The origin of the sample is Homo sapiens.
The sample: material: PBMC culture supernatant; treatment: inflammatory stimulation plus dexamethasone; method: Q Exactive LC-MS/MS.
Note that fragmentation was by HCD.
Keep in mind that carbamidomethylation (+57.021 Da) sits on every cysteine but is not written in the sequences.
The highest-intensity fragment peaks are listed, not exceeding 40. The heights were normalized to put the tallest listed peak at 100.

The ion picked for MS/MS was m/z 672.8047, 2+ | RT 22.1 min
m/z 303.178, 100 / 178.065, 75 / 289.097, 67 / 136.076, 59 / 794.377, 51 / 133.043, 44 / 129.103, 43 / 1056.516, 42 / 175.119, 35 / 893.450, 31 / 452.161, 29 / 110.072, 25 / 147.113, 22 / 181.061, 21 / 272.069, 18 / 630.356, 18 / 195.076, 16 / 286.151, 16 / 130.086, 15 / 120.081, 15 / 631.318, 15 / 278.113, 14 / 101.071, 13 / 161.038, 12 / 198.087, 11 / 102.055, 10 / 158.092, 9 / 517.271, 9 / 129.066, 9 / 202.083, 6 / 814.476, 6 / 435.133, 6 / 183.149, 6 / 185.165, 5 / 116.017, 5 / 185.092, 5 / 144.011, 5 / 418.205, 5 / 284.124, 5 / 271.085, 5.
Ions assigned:
| m/z | ion |
|---|---|
| 175.119 | y1 |
| 303.178 | y2 |
| 418.205 | y3 |
| 517.271 | y4 |
| 631.318 | y5 |
| 794.377 | y6 |
| 893.450 | y7 |
| 1056.516 | y8 |
| 289.097 | b2 |
| 452.161 | b3 |
| 158.092 | y1-NH3 |
| 286.151 | y2-NH3 |
| 271.085 | b2-H2O |
| 272.069 | b2-NH3 |
| 435.133 | b3-NH3 |
| 133.043 | a1 |
| 278.113 | internal YN |
| 101.071 | imm(Q) |
| 136.076 | imm(Y) |
First choice: CQYVYNVDQR
Confidence: confident, 99%
Lower-ranked matches: -
Molecular formula: C57H85N17O19S
Calculated monoisotopic mass: 1343.5928 Da
Precursor error: +1.5 ppm
Explained intensity: 63%
Bond coverage: 8 of 9
From protein: Thrombospondin-1 (THBS1, P07996)
Position in protein: 813-822
Organism: Homo sapiens
Residues whose order the peaks leave open: C1-Q2